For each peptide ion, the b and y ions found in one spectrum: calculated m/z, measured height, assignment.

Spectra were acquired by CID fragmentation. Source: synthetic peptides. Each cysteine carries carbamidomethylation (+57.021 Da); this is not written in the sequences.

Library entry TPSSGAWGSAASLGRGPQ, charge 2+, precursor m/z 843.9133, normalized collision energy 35
244.13	2	y2
286.14	2	b3
301.15	7	y3
373.17	3	b4
430.19	2	b5
457.25	10	y4
472.25	1	y10²⁺
501.23	8	b6
514.27	52	y5
593.80	4	y12²⁺
627.36	26	y6
629.32	3	y13²⁺
687.31	14	b7
693.84	8	b15²⁺
701.35	6	y15²⁺
714.39	60	y7
722.35	10	b16²⁺
744.33	15	b8
744.86	15	y16²⁺
770.88	14	b17²⁺
785.43	51	y8
793.39	31	y17²⁺
831.36	3	b9
856.46	26	y9
902.40	9	b10
943.50	32	y10
973.44	14	b11
1000.52	100	y11
1060.47	5	b12
1173.55	12	b13
1186.60	54	y12
1230.57	2	b14
1257.63	9	y13
1314.65	14	y14
1386.68	17	b15
1401.69	7	y15
1443.70	9	b16
1488.72	6	y16
1540.75	1	b17
1585.77	1	y17

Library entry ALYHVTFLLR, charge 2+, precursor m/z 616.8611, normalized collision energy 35
175.12	1	y1
185.13	1	b2
288.20	3	y2
325.21	1	y5²⁺
348.19	1	b3
374.74	1	y6²⁺
401.29	7	y3
443.27	74	y7²⁺
473.26	1	b8²⁺
485.25	22	b4
524.80	100	y8²⁺
529.81	1	b9²⁺
548.36	15	y4
581.34	11	y9²⁺
584.32	39	b5
649.40	93	y5
685.37	6	b6
748.47	80	y6
832.44	3	b7
885.53	41	y7
945.52	6	b8
1048.59	13	y8
1058.60	7	b9
1161.68	1	y9

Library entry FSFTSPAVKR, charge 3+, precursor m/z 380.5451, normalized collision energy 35
152.11	1	y2²⁺
175.12	1	y1
201.64	1	y3²⁺
235.11	20	b2
237.16	1	y4²⁺
285.69	10	y5²⁺
303.21	4	y2
329.21	7	y6²⁺
379.73	1	y7²⁺
382.18	1	b3
402.28	1	y3
453.26	100	y8²⁺
473.32	1	y4
483.22	1	b4
483.26	1	b9²⁺
496.78	45	y9²⁺
570.26	4	b5
570.37	4	y5
657.40	1	y6
667.31	1	b6
738.35	1	b7
758.45	1	y7
837.41	1	b8

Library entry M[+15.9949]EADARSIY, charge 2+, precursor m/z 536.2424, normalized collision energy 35
182.08	21	y1
277.09	27	b2
295.17	3	y2
345.65	4	b6²⁺
348.12	21	b3
382.20	2	y3
389.16	12	b7²⁺
398.20	1	y7²⁺
445.71	100	b8²⁺
463.15	18	b4
609.34	24	y5
690.29	10	b6
724.36	42	y6
777.32	12	b7
795.40	55	y7
890.40	45	b8
924.44	4	y8

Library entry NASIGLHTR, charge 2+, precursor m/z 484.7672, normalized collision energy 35
175.12	2	y1
186.09	20	b2
263.66	1	y4²⁺
273.12	6	b3
276.17	10	y2
292.17	4	y5²⁺
347.19	1	b7²⁺
348.71	6	y6²⁺
386.20	2	b4
392.23	58	y7²⁺
413.23	20	y3
427.75	17	y8²⁺
443.22	2	b5
526.31	11	y4
556.31	3	b6
583.33	100	y5
693.37	8	b7
696.42	40	y6
783.45	50	y7
794.42	3	b8
854.48	1	y8

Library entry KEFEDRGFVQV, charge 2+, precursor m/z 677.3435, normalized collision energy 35
246.14	6	y2
258.14	4	b2
345.21	2	y3
353.21	1	y6²⁺
403.20	1	b6²⁺
405.21	2	b3
475.24	1	y8²⁺
492.28	1	y4
505.24	2	b8²⁺
534.26	5	b4
548.77	1	y9²⁺
549.30	1	y5
554.77	15	b9²⁺
613.30	3	y10²⁺
618.80	100	b10²⁺
649.28	14	b5
705.40	20	y6
805.38	4	b6
820.43	18	y7
862.41	2	b7
949.47	6	y8
1009.47	12	b8
1096.54	23	y9
1108.54	33	b9
1225.58	25	y10
1236.60	1	b10

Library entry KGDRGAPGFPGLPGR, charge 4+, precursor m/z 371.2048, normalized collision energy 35
151.08	1	b3²⁺
153.09	1	b4³⁺
165.10	14	y3²⁺
172.10	1	b5³⁺
175.12	9	y1
186.12	1	b2
221.64	1	y4²⁺
228.13	1	b7³⁺
229.13	1	b4²⁺
232.14	3	y2
247.13	1	b8³⁺
250.15	1	y5²⁺
293.16	1	b6²⁺
296.16	1	b9³⁺
298.68	18	y6²⁺
301.15	1	b3
328.51	2	b10³⁺
329.19	43	y3
341.69	1	b7²⁺
347.51	7	b11³⁺
385.21	22	b12³⁺
394.56	1	y12³⁺
417.56	1	b13³⁺
436.57	1	b14³⁺
442.28	2	y4
443.73	19	b9²⁺
449.25	1	y9²⁺
451.91	1	y14³⁺
457.25	1	b4
484.77	1	y10²⁺
492.26	1	b10²⁺
499.30	4	y5
513.28	1	y11²⁺
514.27	1	b5
520.77	100	b11²⁺
577.31	16	b12²⁺
585.31	1	b6
596.35	1	y6
654.35	1	b14²⁺
682.36	1	b7
739.38	1	b8
886.45	1	b9
897.49	1	y9

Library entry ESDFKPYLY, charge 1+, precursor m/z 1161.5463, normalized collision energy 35
332.11	1	b3
458.23	1	y3
479.18	17	b4
555.28	36	y4
607.27	12	b5
683.38	20	y5
704.33	5	b6
830.44	79	y6
867.39	14	b7
945.47	5	y7
980.47	100	b8
1032.50	9	y8

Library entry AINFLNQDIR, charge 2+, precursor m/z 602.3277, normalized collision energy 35
175.12	26	y1
185.13	6	b2
288.20	38	y2
299.17	16	b3
323.17	2	y5²⁺
403.23	17	y3
446.24	24	b4
453.25	11	y7²⁺
510.27	100	y8²⁺
531.29	22	y4
559.32	31	b5
566.81	43	y9²⁺
645.33	77	y5
673.37	10	b6
758.42	68	y6
801.43	24	b7
905.48	28	y7
916.45	27	b8
1019.53	17	y8
1029.54	11	b9
1132.61	2	y9